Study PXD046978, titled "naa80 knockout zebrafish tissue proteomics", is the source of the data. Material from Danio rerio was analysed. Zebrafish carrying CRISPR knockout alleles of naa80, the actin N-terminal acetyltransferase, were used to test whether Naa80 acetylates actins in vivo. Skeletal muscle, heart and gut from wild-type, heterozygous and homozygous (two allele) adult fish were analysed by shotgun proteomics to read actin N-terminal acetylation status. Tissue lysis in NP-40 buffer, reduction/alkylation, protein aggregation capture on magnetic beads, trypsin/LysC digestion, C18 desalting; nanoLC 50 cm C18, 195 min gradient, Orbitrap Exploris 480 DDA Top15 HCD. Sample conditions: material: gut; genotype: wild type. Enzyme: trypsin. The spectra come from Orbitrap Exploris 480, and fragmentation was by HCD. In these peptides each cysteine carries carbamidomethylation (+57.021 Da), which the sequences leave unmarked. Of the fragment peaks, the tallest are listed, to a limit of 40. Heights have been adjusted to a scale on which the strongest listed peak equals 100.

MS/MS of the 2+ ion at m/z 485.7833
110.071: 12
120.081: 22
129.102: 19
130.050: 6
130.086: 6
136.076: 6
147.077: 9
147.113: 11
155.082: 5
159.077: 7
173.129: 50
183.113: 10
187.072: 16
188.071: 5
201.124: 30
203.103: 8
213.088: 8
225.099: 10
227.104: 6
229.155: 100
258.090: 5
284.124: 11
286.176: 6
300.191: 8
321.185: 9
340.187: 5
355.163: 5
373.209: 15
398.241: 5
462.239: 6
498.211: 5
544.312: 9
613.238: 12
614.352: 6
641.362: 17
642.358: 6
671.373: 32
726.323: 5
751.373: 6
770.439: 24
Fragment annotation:
- y1-H2O, 129.102
- y1-NH3, 130.086
- y1, 147.113
- a2, 173.129
- b2-H2O, 183.113
- b2, 201.124
- int. GPE, 284.124
- b3, 300.191
- int. PEL, 340.187
- y5, 614.352
- y6, 671.373
- y7, 770.439
ID: SLVGPELQK
Confidence: very strong
Modified residues: none; Chemical formula: C43H75N11O14; Theoretical neutral mass: 969.5495 Da; Intensity explained: 39%; Bond coverage: 4 of 8; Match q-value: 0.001; Protein match: X-prolyl aminopeptidase (aminopeptidase P) 2, membrane-bound (xpnpep2, Q6ZM25); Protein positions: 650-658; Precursor neutral mass: 969.552 Da